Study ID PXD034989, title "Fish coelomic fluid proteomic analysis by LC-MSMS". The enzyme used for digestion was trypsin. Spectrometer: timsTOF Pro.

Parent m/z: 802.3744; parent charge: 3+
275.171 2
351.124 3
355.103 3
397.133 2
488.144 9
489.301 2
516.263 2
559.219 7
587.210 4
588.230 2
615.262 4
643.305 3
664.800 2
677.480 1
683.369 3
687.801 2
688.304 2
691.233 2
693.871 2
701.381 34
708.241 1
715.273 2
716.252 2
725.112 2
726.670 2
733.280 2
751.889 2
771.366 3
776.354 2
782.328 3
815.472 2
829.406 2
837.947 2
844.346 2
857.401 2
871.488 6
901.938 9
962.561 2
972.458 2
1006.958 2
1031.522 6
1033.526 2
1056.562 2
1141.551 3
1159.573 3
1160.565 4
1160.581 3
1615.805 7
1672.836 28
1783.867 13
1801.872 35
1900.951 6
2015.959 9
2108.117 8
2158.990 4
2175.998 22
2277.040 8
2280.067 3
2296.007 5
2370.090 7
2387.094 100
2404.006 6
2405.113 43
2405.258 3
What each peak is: y3 (275.171), y5 (489.301), y7 (701.381), y9 (871.488), y10 (1031.522), y10^2 (516.263), y11 (1159.573), y13^2 (693.871), y15 (1615.805), y16 (1672.836), y17 (1801.872), y18 (1900.951), y19 (2015.959), y20 (2175.998), y21 (2277.040), b6 (733.280), b12^2 (687.801), y7-H2O (683.369), y17-H2O (1783.867), y20-NH3 (2158.990), b4-NH3 (488.144), b5-NH3 (587.210), b6-H2O (715.273), b6-NH3 (716.252), b11-NH3^2 (615.262), b15-NH3^2 (844.346), p (2405.113), b12^2 M+1 (688.304), y11 M+1 (1160.581)
Possible sequences:
- QTC(cam)DVEGNDKVQC(cam)GLPDITGAK (prob. 99%)
Modified residues: carbamidomethylation on C3 and carbamidomethylation on C13
Formula: C97H161N29O38S2
Precursor mass error: +0.6 ppm
Bond coverage: 14 of 21
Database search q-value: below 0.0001
Residues the ladder does not order: N8-D9, K10-V11, G14-L15, P16-D17, I18-T19, G20-K22